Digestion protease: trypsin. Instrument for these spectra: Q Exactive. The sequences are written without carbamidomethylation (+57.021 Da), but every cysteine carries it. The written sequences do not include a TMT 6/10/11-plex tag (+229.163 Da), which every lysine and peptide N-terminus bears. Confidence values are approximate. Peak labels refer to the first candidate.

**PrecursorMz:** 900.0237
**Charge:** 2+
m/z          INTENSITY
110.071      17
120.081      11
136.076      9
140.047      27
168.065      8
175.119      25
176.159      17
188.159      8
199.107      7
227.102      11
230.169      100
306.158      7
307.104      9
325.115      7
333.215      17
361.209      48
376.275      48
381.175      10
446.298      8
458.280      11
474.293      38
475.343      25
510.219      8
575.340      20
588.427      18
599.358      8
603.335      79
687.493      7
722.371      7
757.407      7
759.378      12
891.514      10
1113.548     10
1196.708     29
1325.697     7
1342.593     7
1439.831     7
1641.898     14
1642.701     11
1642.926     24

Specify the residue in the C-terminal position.
Lysine, K.

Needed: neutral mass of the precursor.
1798.033 Da, calculated as (m/z − 1.00728) × 2.

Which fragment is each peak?
m/z 376.275: y1
m/z 475.343: y2
m/z 588.427: y3
m/z 687.493: y4
m/z 1196.708: y9
m/z 361.209: b1
m/z 474.293: b2
m/z 603.335: b3
m/z 757.407: b5
m/z 333.215: a1
m/z 446.298: a2
m/z 575.340: a3
m/z 891.514: p-NH3++
m/z 199.107: int. EP-CO
m/z 227.102: int. EP
m/z 381.175: int. EPGP
m/z 510.219: int. PGPEE
m/z 230.169: whole tag

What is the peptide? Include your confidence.
MLEPGPEEVLVK (high)

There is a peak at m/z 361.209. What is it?
m/z 361.209 is assigned as b1, that is, the first residue (M), charge 1+.

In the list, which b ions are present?
b1, b2, b3 and b5.